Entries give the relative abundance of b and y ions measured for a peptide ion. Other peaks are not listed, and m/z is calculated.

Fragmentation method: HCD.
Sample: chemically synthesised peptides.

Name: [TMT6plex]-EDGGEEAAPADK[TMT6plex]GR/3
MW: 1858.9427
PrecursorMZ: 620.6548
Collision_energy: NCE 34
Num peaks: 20
175.119 9 y1
295.203 100 y3^2
352.716 5 y4^2
359.213 9 b1
436.761 29 y6^2
472.280 8 y7^2
474.240 37 b2
507.798 47 y8^2
572.320 25 y9^2
589.398 6 y3
665.352 4 y11^2
693.862 50 y12^2
717.325 19 b5
751.376 13 y13^2
814.912 4 b12^2
843.423 10 b13^2
846.368 28 b6
872.515 20 y6
917.405 10 b7
988.442 14 b8

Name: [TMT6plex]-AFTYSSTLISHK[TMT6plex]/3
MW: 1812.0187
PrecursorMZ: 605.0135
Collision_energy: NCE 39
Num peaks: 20
257.171 41 y2^2
300.687 37 y3^2
301.207 7 b1
357.229 10 y4^2
376.276 100 y1
413.771 3 y5^2
448.276 11 b2
513.335 48 y2
549.323 39 b3
600.367 94 y3
712.387 33 b4
713.451 28 y4
799.419 23 b5
826.535 7 y5
886.451 16 b6
927.582 2 y6
987.498 29 b7
1014.615 2 y7
1100.583 11 b8
1213.667 2 b9

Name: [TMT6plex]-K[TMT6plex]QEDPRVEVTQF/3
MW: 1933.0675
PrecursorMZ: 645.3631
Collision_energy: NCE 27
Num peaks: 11
166.086 4 y1
294.145 1 y2
294.218 1 b1^2
422.768 2 b3^2
480.282 100 b4^2
720.914 1 b8^2
770.448 2 b9^2
820.972 3 b10^2
885.002 3 b11^2
959.556 4 b4
975.526 21 y8

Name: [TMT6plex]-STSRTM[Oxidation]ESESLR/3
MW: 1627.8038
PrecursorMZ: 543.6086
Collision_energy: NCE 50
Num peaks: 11
175.119 100 y1
288.203 12 y2
317.202 29 b1
331.195 10 b4^2
375.235 37 y3
381.719 2 b5^2
418.250 31 b2
504.278 18 y4
505.282 32 b3
591.310 36 y5
720.352 19 y6

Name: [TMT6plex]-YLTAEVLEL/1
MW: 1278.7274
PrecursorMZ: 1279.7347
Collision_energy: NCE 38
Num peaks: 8
393.234 83 b1
506.318 55 b2
607.365 56 b3
678.402 44 b4
807.445 100 b5
906.513 24 b6
1019.597 6 b7
1148.640 2 b8

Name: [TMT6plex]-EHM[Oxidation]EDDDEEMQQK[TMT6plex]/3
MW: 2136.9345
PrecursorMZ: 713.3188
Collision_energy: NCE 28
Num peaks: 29
248.639 10 b2^2
252.671 2 y2^2
316.700 6 y3^2
322.157 12 b3^2
359.213 18 b1
376.276 89 y1
382.220 2 y4^2
386.678 14 b4^2
444.192 20 b5^2
496.272 56 b2
501.705 27 b6^2
504.334 100 y2
559.219 90 b7^2
623.740 51 b8^2
632.393 62 y3
643.307 7 b3
688.261 47 b9^2
753.782 6 b10^2
763.433 34 y4
772.350 6 b4
887.377 5 b5
892.476 15 y5
1002.404 7 b6
1021.519 4 y6
1117.431 10 b7
1246.473 8 b8
1251.572 4 y8
1375.516 9 b9
1506.556 3 b10

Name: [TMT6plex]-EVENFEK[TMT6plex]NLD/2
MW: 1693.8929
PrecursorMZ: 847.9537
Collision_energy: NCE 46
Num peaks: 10
359.213 100 b1
458.281 30 b2
587.324 31 b3
667.871 2 b7^2
701.367 30 b4
718.430 6 y4
847.472 2 y5
848.435 9 b5
977.478 8 b6
1108.584 1 y7

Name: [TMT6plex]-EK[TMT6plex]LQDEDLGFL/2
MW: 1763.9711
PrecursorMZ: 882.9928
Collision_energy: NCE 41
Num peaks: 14
132.102 2 y1
279.170 5 y2
359.213 8 b1
536.824 46 b5^2
601.345 11 b6^2
658.859 100 b7^2
715.401 5 b8^2
716.471 5 b2
743.911 9 b9^2
829.555 3 b3
957.613 2 b4
1072.640 4 b5
1201.683 1 b6
1316.710 4 b7